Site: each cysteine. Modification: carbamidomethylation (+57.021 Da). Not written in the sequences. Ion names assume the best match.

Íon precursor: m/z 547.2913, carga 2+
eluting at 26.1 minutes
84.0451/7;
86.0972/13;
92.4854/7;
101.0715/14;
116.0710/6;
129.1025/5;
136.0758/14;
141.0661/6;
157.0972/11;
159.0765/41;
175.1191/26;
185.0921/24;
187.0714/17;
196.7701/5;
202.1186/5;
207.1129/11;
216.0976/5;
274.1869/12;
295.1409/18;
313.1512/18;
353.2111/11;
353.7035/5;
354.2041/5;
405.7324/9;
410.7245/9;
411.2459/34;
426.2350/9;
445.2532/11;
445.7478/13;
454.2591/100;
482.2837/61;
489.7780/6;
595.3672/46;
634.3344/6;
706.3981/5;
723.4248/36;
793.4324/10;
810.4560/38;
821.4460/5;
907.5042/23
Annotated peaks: 175.1191 y1 +R | 274.1869 y2 +V | 411.2459 y3 +H | 482.2837 y4 +A | 595.3672 y5 +L | 723.4248 y6 +Q | 810.4560 y7 +S | 405.7324 y7++ | 907.5042 y8 +P | 454.2591 y8++ | 489.7780 y9++ +A | 187.0714 b2 +DA | 706.3981 y6-NH3 | 353.7035 y6-NH3++ | 793.4324 y7-NH3 | 445.2532 y8-H2O++ | 445.7478 y8-NH3++ | 159.0765 a2 | 157.0972 internal PS-CO | 185.0921 internal PS | 216.0976 internal SQ | 295.1409 internal PSQ-H2O | 313.1512 internal PSQ | 426.2350 internal PSQL | 634.3344 internal PSQLAH | 84.0451 immonium Q-NH3 | 86.0972 immonium L/I | 101.0715 immonium Q
Peptide: DAPSQLAHVR
Confidence: almost certain, 99%
Modifications: none
Precursor error: +0.4 ppm
Explained intensity: 87%
Bond coverage: 9 of 9
Protein's organism: Dicentrarchus labrax
Measured neutral mass: 1092.568 Da
Specificity: one end was not made by the enzyme
Order not shown by the fragments: none

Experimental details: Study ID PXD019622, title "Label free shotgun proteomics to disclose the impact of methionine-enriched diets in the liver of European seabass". Sample species: Dicentrarchus labrax. Conditions of this sample: material: liver; time: 85 days of feeding. Protease used: trypsin. The experiment used Q Exactive as its mass spectrometer.